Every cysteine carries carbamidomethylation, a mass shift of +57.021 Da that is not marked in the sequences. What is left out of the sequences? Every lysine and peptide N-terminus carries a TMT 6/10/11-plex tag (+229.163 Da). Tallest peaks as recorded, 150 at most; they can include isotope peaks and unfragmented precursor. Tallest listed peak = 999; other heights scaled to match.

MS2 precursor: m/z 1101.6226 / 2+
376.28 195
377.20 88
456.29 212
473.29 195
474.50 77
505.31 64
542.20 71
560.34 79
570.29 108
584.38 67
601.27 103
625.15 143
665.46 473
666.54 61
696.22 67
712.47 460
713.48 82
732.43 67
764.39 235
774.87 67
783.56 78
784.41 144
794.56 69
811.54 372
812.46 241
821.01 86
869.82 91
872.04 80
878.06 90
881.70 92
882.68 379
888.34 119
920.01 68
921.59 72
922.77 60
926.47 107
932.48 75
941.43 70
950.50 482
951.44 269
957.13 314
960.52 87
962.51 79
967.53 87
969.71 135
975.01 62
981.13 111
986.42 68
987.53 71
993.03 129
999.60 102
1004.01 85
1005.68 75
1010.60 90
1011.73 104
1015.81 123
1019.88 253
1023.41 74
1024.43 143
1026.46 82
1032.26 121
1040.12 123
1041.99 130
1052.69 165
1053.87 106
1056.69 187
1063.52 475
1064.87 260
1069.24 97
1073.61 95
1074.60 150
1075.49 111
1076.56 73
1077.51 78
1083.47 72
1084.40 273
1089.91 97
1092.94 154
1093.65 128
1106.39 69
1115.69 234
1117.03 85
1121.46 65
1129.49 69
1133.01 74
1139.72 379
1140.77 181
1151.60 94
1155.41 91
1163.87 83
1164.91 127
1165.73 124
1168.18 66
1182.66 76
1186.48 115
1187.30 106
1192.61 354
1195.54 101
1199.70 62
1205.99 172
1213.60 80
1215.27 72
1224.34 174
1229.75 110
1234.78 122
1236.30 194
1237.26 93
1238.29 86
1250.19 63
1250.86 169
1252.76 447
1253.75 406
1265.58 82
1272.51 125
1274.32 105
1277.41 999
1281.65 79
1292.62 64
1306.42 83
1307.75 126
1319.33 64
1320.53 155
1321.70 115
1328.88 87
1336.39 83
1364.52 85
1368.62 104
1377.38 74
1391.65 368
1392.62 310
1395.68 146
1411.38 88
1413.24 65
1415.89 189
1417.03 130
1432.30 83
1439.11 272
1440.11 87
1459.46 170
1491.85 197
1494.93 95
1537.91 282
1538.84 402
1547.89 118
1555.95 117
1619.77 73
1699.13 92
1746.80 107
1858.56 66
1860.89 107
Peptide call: LIQQVAQEIWVCEK
Confidence in the match: almost certain, 99%
Lower-ranked matches: nothing close
Mods: only the fixed ones | Calculated monoisotopic mass: 2201.2284 Da | Error: +1.0 ppm | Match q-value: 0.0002 | Protein's organism: Homo sapiens
Peaks accounted for: y1 376.28, y2 505.31, y3 665.46, y4 764.39, y5 950.50, y6 1063.52, y7 1192.61, y9 1391.65, y12 1746.80, b2 456.29, b3 584.38, b4 712.47, b5 811.54, b6 882.68, b7 1010.60, b8 1139.72, b9 1252.76, b11 1537.91, y5-H2O 932.48, b5-NH3 794.56, b9-H2O 1234.78, a5 783.56, y3 13C 666.54, b4 13C 713.48, b5 13C 812.46, y5 13C 951.44, b8 13C 1140.77, b9 13C 1253.75, y9 13C 1392.62

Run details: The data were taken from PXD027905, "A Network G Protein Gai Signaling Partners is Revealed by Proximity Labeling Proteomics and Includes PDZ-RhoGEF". Taxonomy: Homo sapiens. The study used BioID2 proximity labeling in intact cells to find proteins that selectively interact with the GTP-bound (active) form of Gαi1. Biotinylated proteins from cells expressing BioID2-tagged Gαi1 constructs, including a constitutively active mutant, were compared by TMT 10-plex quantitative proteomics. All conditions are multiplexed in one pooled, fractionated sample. Cleavage enzyme: trypsin. Setup: Orbitrap Fusion, CID. Fragment tolerance: 0.5 m/z.